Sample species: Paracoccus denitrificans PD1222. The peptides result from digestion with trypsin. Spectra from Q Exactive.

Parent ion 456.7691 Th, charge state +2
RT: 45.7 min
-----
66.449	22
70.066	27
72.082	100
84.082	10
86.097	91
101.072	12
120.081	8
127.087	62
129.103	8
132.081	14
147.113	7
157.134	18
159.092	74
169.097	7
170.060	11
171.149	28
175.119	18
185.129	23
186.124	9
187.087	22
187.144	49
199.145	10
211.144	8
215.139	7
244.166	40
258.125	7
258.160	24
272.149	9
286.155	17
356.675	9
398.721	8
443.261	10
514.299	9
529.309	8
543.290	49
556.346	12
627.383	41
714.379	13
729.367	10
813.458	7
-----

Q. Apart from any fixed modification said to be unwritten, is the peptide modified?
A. No, none.

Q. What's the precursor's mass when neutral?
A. From (m/z − 1.00728) × 2 we get 911.524 Da.

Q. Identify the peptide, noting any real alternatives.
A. VWAIAQPK (high, 99%)

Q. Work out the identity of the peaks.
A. 70.066 Imm-P, 72.082 Imm-V, 84.082 Imm-K-17, 86.097 Imm-L/I, 101.072 Imm-Q, 129.103 y1-18, 147.113 y1, 157.134 internal AI-28, 159.092 Imm-W, 185.129 internal AI, 244.166 y2, 258.125 internal WA, 258.160 a2, 286.155 b2, 398.721 y7-17^2, 443.261 y4, 556.346 y5, 627.383 y6, 813.458 y7

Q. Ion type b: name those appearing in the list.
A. b2.

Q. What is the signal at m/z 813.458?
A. The ion at m/z 813.458 is y7, corresponding to the last 7 residues (WAIAQPK), charge 1+.

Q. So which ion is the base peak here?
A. At m/z 72.082 the ion is Imm-V, which denotes the immonium ion of valine.

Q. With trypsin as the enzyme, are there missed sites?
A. Missed cleavages: none.